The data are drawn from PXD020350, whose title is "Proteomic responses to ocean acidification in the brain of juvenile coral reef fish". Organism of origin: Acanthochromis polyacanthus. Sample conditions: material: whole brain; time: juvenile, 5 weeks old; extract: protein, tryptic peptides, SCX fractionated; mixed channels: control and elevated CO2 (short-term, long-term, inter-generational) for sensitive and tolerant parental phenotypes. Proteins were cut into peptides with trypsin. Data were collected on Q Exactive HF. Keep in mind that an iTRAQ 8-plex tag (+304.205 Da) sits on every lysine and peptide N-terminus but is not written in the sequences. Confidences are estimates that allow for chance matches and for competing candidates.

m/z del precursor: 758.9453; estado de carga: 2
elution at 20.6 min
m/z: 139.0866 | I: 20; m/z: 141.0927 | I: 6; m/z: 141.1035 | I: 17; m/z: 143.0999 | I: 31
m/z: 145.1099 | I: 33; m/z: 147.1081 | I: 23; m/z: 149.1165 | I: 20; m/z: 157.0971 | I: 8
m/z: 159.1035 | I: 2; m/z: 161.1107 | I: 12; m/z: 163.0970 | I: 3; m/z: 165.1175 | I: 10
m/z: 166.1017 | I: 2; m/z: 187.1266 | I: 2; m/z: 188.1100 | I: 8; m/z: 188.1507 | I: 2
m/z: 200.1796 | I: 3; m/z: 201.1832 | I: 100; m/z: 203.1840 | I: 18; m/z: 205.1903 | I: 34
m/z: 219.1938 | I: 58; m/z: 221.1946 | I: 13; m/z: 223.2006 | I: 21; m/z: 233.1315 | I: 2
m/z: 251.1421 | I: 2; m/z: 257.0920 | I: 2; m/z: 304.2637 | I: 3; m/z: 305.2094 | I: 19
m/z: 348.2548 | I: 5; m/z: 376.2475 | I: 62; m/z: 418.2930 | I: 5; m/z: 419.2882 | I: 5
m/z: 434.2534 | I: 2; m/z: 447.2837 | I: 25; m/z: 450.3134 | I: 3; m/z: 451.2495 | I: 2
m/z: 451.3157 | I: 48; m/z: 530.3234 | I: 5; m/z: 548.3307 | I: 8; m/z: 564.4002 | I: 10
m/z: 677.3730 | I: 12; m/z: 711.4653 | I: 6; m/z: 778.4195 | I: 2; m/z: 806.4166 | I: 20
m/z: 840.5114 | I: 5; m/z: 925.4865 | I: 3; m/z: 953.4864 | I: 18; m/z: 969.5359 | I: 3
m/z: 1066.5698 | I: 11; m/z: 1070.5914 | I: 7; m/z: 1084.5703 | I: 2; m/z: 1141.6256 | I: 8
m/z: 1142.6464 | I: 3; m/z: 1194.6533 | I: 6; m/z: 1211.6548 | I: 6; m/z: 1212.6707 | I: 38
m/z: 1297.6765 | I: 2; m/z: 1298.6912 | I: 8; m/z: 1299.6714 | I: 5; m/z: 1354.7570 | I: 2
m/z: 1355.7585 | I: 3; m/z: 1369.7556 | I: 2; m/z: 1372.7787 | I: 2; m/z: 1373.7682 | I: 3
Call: AATEEFIK
ID confidence: secure, 99%
Chemical formula: C55[13C]14H113N15[15N]2O20 | Explained intensity: 34% | Protein: Fructose-bisphosphate aldolase (A0A3Q1ERN4) | Residues the ladder does not order: none
Marked peaks:
ion	m/z
intact tag	305.21
a1+	348.25
b1+	376.25
a2+	419.29
b2+	447.28
y1+	451.32
b3-H2O+	530.32
b3+	548.33
y2+	564.40
b4+	677.37
y3+	711.47
a5+	778.42
b5+	806.42
y4+	840.51
a6+	925.49
b6+	953.49
b7+	1066.57
y6+	1070.59
y7+	1141.63